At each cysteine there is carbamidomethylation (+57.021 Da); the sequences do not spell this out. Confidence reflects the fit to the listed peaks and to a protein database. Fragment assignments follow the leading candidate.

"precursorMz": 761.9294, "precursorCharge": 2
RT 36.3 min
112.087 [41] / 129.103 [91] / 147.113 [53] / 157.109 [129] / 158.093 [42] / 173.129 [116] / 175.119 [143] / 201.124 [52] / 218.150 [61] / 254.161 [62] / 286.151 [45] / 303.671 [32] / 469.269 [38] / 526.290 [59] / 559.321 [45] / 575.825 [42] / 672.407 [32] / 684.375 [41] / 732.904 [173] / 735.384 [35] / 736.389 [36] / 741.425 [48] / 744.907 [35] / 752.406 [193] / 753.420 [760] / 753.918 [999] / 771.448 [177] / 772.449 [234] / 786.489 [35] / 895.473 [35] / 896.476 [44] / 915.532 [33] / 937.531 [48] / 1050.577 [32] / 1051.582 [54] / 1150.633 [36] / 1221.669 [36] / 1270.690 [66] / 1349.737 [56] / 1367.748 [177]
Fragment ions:
ion	m/z
immonium R-NH3	112.087
y(1)-H2O	157.109
y(1)-NH3	158.093
y(1)	175.119
b(2)	254.161
y(3)-NH3	286.151
b(8)-NH3	735.384
b(8)	752.406
p-NH3 2+	753.420
p-NH3 2+ isotope	753.918
y(8)	771.448
b(11)	1050.577
Likeliest peptide: RPGAAALDLANVAAGR
Chance of being right: 90%
Modified residues: none
Elemental formula: C64H111N23O20
Theoretical neutral mass: 1521.8376 Da
Precursor error: +4.4 ppm
Backbone bonds with an ion: 4 of 15
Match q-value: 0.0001

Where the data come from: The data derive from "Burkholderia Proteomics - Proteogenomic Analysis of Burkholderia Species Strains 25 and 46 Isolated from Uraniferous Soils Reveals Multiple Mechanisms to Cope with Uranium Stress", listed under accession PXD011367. Sample source (organism): Burkholderia sp. H5.7(2011). Experimental condition: strain: SRS-46; genome: SAMN08567954; material: cells; treatment: untreated (no uranium); dose: 0 µM uranium; time: 1 day; medium: 4 M medium with 0.04% yeast extract. The protease used was trypsin. The instrument was Q Exactive.